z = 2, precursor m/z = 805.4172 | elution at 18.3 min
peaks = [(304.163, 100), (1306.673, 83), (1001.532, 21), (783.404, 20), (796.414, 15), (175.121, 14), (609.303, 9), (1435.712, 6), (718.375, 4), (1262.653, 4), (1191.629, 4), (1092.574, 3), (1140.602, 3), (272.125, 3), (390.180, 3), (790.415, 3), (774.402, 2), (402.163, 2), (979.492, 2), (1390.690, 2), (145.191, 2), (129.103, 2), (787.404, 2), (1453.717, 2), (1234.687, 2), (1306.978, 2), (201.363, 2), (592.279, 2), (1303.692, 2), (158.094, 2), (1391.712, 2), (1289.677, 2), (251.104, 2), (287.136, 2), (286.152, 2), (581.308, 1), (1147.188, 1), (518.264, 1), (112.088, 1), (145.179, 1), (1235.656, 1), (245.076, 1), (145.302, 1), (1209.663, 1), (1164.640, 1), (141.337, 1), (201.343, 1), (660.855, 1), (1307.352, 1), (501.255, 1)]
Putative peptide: TTSYRPSVSIVDER, 0.99
Mods: none
Theoretical neutral mass: 1608.8107 Da
Backbone bonds with an ion: 8 of 13
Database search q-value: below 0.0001
From protein: DNA-directed RNA polymerase subunit beta' (rpoC, A0A4P6HIE3)
Residues: 1061-1074
Measured neutral mass: 1608.820 Da
Order taken from the database: T1-S3, Y4-R5, P6-V8
Annotated peaks: 175.121 is y1, 304.163 is y2, 518.264 is y4, 718.375 is y6, 1001.532 is y9, 660.855 is y11^2, 609.303 is b5, 979.492 is b9, 1092.574 is b10, 1191.629 is b11, 1306.673 is b12, 1435.712 is b13, 158.094 is y1-17, 286.152 is y2-18, 287.136 is y2-17, 402.163 is y3-17, 1140.602 is y10-17, 1390.690 is y12-17, 272.125 is b3-18, 592.279 is b5-17, 581.308 is a5, 796.414 is p-18^2, 251.104 is internal SY, 112.088 is Imm-R-17

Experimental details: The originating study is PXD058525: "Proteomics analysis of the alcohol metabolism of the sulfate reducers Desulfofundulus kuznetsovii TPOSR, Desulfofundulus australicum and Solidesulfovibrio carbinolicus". Sample details: material: cells; genotype: wild type; treatment: electron donor: ethanol; dose: 20 mM; medium: sulfate basal medium with cobalt and vitamin B12; time: mid-exponential phase. The enzyme used for digestion was trypsin. The measurements used Orbitrap Exploris 480 as the mass spectrometer and HCD for fragmentation.